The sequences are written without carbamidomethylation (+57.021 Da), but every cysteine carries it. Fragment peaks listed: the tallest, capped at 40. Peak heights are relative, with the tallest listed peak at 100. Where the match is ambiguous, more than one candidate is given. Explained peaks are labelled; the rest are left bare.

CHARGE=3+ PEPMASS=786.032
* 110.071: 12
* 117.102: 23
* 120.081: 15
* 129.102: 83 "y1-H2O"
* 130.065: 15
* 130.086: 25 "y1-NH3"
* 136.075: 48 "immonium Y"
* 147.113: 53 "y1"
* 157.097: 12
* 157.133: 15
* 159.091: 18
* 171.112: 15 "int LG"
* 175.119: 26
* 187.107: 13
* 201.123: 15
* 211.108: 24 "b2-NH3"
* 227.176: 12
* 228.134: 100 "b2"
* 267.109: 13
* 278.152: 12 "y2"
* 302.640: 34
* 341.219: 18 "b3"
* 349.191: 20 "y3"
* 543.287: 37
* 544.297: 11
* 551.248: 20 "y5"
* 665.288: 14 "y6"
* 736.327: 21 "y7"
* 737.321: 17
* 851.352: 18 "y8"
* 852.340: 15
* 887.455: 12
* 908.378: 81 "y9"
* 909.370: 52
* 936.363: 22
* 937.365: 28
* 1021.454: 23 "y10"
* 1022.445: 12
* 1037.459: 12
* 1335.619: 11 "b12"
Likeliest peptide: VQLADKYMS[Formyl]EAALGDANSDAMK
Confidence in the match: uncertain
Not ruled out: VQLADK[Formyl]YMSEAALGDANSDAMK [outside chance]
Observed mass: 2355.074 Da

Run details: Species of origin: Brachypodium distachyon. The sample: material: leaf; health: healthy; extract: co-immunoprecipitation eluate, in-gel trypsin digest. Digestion of the proteins employed trypsin. Acquired on Q Exactive HF with HCD.